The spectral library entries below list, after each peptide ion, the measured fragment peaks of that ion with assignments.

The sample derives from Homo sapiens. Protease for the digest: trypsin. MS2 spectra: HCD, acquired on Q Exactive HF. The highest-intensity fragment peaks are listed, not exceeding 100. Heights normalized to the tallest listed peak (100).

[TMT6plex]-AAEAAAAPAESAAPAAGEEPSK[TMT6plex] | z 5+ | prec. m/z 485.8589
    (115.087, 9%) internal-AA-CO
    (116.071, 3%)
    (141.066, 5%) internal-SA-H2O
    (141.102, 45%) internal-AP-CO
    (143.081, 6%) internal-AA
    (157.097, 5%) internal-PS-CO
    (159.076, 10%) internal-SA
    (167.118, 3%)
    (169.097, 79%) internal-AP
    (170.045, 6%)
    (173.150, 4%)
    (175.119, 3%)
    (181.097, 5%)
    (185.092, 4%) internal-PS
    (186.124, 6%)
    (186.153, 3%)
    (187.071, 22%) internal-GE
    (199.071, 3%)
    (200.103, 3%) internal-AAG
    (201.087, 4%) internal-AE
    (209.092, 6%)
    (226.119, 3%)
    (230.170, 28%) intact tag
    (238.118, 7%)
    (240.134, 25%) internal-AAP
    (241.082, 9%) internal-EE-H2O
    (258.108, 10%) internal-AGE
    (259.092, 6%) internal-EE
    (270.108, 8%) internal-AES-H2O
    (270.145, 4%)
    (273.212, 4%) a1
    (280.684, 34%) y3++
    (281.077, 3%)
    (284.124, 3%)
    (286.666, 3%)
    (288.119, 3%) internal-AES
    (297.156, 12%) internal-PAAG
    (298.103, 3%) internal-GEE-H2O
    (298.140, 39%) internal-PAE
    (301.151, 3%)
    (301.207, 13%) b1
    (309.156, 7%)
    (311.171, 3%) internal-AAAP
    (312.653, 5%)
    (316.114, 6%) internal-GEE
    (322.184, 11%)
    (324.155, 3%)
    (327.166, 3%) internal-SAAP
    (341.145, 5%)
    (344.249, 4%) a2
    (351.166, 3%)
    (357.703, 9%)
    (367.161, 21%)
    (369.177, 6%) internal-APAE
    (372.244, 15%) b2
    (376.275, 44%) y1
    (380.193, 6%)
    (385.172, 12%) internal-PAES
    (387.151, 4%) internal-AGEE
    (393.221, 3%)
    (398.203, 7%)
    (406.241, 5%)
    (408.188, 4%)
    (426.198, 13%) internal-PAAGE
    (438.198, 9%)
    (445.296, 6%) y2-H2O
    (456.208, 8%) internal-PAESA
    (463.307, 85%) y2
    (473.292, 37%) a3
    (499.252, 4%)
    (501.287, 60%) b3
    (509.235, 7%)
    (527.246, 16%) internal-PAESAA
    (542.350, 15%) y3-H2O
    (544.329, 9%) a4
    (555.240, 7%) internal-PAAGEE
    (559.358, 3%)
    (560.361, 79%) y3
    (571.321, 3%)
    (572.324, 83%) b4
    (588.346, 5%)
    (598.283, 4%)
    (615.366, 7%) a5
    (625.350, 4%) b5-H2O
    (642.358, 3%)
    (643.361, 100%) b5
    (653.382, 3%)
    (671.392, 11%) y4-H2O
    (686.403, 6%) a6
    (689.402, 7%) y4
    (695.335, 5%)
    (713.394, 3%)
    (714.398, 81%) b6
    (757.440, 4%) a7
    (784.431, 3%)
    (785.435, 73%) b7
    (857.455, 3%) y6-H2O
    (875.469, 5%) y6
    (946.507, 5%) y7
    (953.525, 3%) b9
How sure: 0.99

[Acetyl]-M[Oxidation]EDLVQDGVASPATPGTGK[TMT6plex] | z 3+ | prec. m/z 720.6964
    (110.072, 37%)
    (115.087, 8%)
    (120.081, 9%)
    (133.043, 4%)
    (136.076, 19%)
    (141.102, 8%)
    (155.082, 8%)
    (157.097, 7%)
    (159.076, 4%)
    (162.058, 7%) a1
    (167.081, 6%)
    (169.097, 18%)
    (171.113, 4%)
    (173.092, 5%)
    (175.119, 10%)
    (176.166, 4%)
    (181.061, 4%)
    (185.092, 7%)
    (185.128, 5%)
    (190.053, 100%) b1
    (208.204, 4%)
    (208.215, 8%)
    (208.221, 10%)
    (212.103, 4%)
    (221.103, 4%)
    (226.082, 4%)
    (226.119, 6%)
    (227.066, 6%)
    (228.134, 8%) internal-GVA
    (229.118, 4%)
    (230.096, 6%)
    (230.170, 39%) intact tag
    (230.177, 24%)
    (238.118, 7%) internal-ASP-H2O
    (244.093, 8%)
    (244.129, 5%)
    (245.077, 9%)
    (249.098, 6%)
    (252.134, 6%) internal-PAT-H2O
    (255.097, 4%) b2-CH4SO
    (256.129, 8%) internal-ASP
    (258.091, 12%)
    (270.145, 10%) internal-PAT
    (272.124, 6%) internal-DGV
    (275.117, 5%)
    (287.181, 4%) y4-H2O++
    (289.097, 7%)
    (294.145, 4%)
    (295.140, 5%)
    (301.114, 6%) internal-QDG
    (319.096, 5%) b2
    (335.708, 8%) y5-H2O++
    (337.150, 5%)
    (343.161, 6%) internal-VQD
    (344.713, 9%) y5++
    (354.177, 4%)
    (355.161, 4%)
    (358.161, 7%) internal-EDL
    (370.125, 7%) b3-CH4SO
    (376.276, 27%) y1
    (377.157, 4%)
    (382.172, 5%)
    (383.156, 6%)
    (383.293, 4%)
    (384.296, 36%)
    (386.149, 17%)
    (411.224, 4%)
    (416.112, 7%) b3-H2O
    (433.297, 20%) y2
    (434.123, 51%) b3
    (447.313, 5%)
    (473.328, 4%)
    (481.205, 4%)
    (482.207, 4%)
    (497.380, 15%)
    (518.260, 4%)
    (519.212, 4%) a4
    (534.345, 17%) y3
    (547.207, 15%) b4
    (568.418, 25%)
    (573.356, 5%) y4-H2O
    (591.366, 28%) y4
    (617.329, 5%)
    (641.382, 3%)
    (646.275, 5%) b5
    (670.408, 7%) y5-H2O
    (688.419, 78%) y5
    (696.457, 4%)
    (697.460, 24%)
    (705.398, 4%)
    (727.409, 7%)
    (734.440, 5%)
    (735.443, 8%)
    (759.387, 5%)
    (789.468, 6%) y6
    (810.544, 16%)
    (833.455, 4%)
    (954.549, 4%)
    (957.555, 12%) y8
    (1098.630, 4%)
How sure: 0.99

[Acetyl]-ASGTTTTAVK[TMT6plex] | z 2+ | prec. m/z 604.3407
    (113.071, 5%)
    (114.055, 10%) b1
    (139.087, 5%)
    (141.066, 5%) internal-GT-H2O
    (145.061, 6%) internal-SG
    (145.097, 3%)
    (157.097, 6%)
    (159.076, 8%) internal-GT
    (167.081, 7%)
    (173.092, 4%) a2
    (173.150, 3%)
    (175.108, 3%) internal-TT-CO
    (175.119, 3%)
    (183.076, 22%) b2-H2O
    (185.092, 47%) internal-TT-H2O
    (186.153, 3%)
    (198.087, 2%)
    (200.103, 8%)
    (201.087, 10%) b2
    (203.103, 4%) internal-TT
    (210.087, 2%)
    (212.103, 4%)
    (214.119, 4%)
    (218.114, 5%)
    (222.087, 2%)
    (224.103, 8%)
    (228.098, 25%) internal-SGT-H2O
    (229.167, 2%)
    (230.170, 44%) intact tag
    (230.176, 3%)
    (240.098, 44%) b3-H2O
    (240.134, 4%)
    (242.113, 8%)
    (246.108, 10%) internal-SGT
    (248.181, 2%)
    (250.118, 4%)
    (256.129, 3%) internal-TTA-H2O
    (258.108, 20%) b3
    (264.098, 2%)
    (268.129, 7%)
    (274.139, 2%) internal-TTA
    (281.124, 3%)
    (285.119, 2%)
    (286.140, 7%)
    (293.124, 2%)
    (295.140, 4%)
    (299.135, 2%)
    (301.151, 2%)
    (304.369, 2%)
    (307.140, 2%)
    (311.135, 11%)
    (313.150, 11%)
    (323.135, 6%)
    (325.150, 3%)
    (329.146, 6%)
    (331.161, 7%) a4
    (331.217, 2%)
    (331.254, 2%)
    (339.166, 2%)
    (341.145, 26%) b4-H2O
    (343.161, 3%)
    (356.732, 3%)
    (357.177, 2%)
    (359.156, 14%) b4
    (359.249, 2%) y1-NH3
    (368.157, 3%)
    (375.272, 2%)
    (376.275, 100%) y1
    (377.145, 2%)
    (394.172, 2%)
    (398.167, 3%)
    (406.172, 3%)
    (407.255, 2%)
    (412.182, 4%)
    (414.198, 3%)
    (424.183, 15%)
    (430.193, 3%)
    (442.193, 20%) b5-H2O
    (460.204, 2%) b5
    (474.340, 2%)
    (475.344, 81%) y2
    (481.204, 4%)
    (495.220, 3%)
    (507.220, 4%)
    (525.231, 5%)
    (531.261, 4%)
    (543.241, 4%) b6-H2O
    (546.381, 57%) y3
    (590.257, 2%)
    (608.267, 3%)
    (626.278, 3%)
    (629.418, 3%) y4-H2O
    (647.429, 52%) y4
    (704.450, 3%)
    (712.456, 6%)
    (730.466, 4%) y5-H2O
    (748.477, 23%) y5
    (813.503, 4%)
    (849.524, 9%) y6
    (1049.564, 2%)
How sure: 0.99